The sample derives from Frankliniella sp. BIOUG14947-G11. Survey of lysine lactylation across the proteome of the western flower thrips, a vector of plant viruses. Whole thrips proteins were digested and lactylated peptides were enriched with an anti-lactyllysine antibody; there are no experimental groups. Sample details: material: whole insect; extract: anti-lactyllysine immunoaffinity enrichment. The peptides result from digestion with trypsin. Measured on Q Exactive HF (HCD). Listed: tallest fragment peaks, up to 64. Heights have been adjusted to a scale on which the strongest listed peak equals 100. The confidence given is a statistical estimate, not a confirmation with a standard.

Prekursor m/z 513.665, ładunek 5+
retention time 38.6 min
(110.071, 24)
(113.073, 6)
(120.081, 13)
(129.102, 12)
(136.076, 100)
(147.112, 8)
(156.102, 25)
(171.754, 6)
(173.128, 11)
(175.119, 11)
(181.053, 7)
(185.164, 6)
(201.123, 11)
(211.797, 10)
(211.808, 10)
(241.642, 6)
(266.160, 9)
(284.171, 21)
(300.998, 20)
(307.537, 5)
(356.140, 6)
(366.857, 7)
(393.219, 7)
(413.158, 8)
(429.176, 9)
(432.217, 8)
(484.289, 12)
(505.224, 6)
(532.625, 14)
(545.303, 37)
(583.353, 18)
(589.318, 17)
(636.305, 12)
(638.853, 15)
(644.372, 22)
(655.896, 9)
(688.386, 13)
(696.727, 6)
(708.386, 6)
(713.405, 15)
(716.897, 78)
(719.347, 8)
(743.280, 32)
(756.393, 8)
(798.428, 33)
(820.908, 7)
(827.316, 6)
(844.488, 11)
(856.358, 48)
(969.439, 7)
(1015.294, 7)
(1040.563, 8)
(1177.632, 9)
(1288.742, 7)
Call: IGSHMTGGDLYGVVHENTLVK[+72.0211]HK [high]
Modifications: lactylation on K21
Share of listed intensity explained: 56%
Cleavages seen: 11 of 22
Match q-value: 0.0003
Neutral mass: 2563.289 Da
Fragment matches: imm. H (110.071), y1-H2O (129.102), imm. Y (136.076), y1 (147.112), y2-H2O (266.160), y2 (284.171), int(SHM) (356.140), y9^3 (393.219), int(GSHM) (413.158), y3 (484.289), y13^3 (532.625), y4 (583.353), y9^2 (589.318), y10^2 (638.853), y11^2 (688.386), y12-NH3^2 (708.386), y12^2 (716.897), y13^2 (798.428), b9 (856.358), b10 (969.439), y8 (1040.563), y9 (1177.632)